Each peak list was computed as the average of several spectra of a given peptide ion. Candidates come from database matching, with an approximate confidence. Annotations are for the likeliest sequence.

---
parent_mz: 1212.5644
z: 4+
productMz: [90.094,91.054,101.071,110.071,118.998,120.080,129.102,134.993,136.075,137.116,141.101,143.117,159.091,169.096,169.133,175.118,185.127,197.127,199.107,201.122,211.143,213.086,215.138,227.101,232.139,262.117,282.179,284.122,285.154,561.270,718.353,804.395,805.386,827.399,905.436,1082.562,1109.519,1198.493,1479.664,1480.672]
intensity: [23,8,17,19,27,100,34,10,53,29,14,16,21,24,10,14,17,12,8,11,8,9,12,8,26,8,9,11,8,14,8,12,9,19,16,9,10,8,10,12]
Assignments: y1 +R 175.12 | y2 +G 232.14 | y5 +TNN 561.27 | y8 +SGV 804.40 | y9 +T 905.44 | y11 +GF 1109.52 | y15 1479.66 | b11 1198.49 | int GLN 285.15 | immonium Q 101.07 | immonium F 120.08 | immonium Y 136.08 | y8+i 805.39 | y15+i 1480.67
Candidates:
- GN[+0.9840]GFATYRNTDFFGLVDGLNFAVQYQGKN[+0.9840]GNPSGEGFTSGVTNNGR, 0.35
- GN[+0.9840]GFATYRNTDFFGLVDGLNFAVQYQGKNGN[+0.9840]PSGEGFTSGVTNNGR, 0.10
- GN[+0.9840]GFATYRNTDFFGLVDGLN[+0.9840]FAVQYQGKNGNPSGEGFTSGVTNNGR, 0.05
- GNGFATYRN[+0.9840]TDFFGLVDGLNFAVQYQGKN[+0.9840]GNPSGEGFTSGVTNNGR, 0.05
Same sequence; the site is what is uncertain.

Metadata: Sample: Escherichia coli. Fragmentation was done with HCD.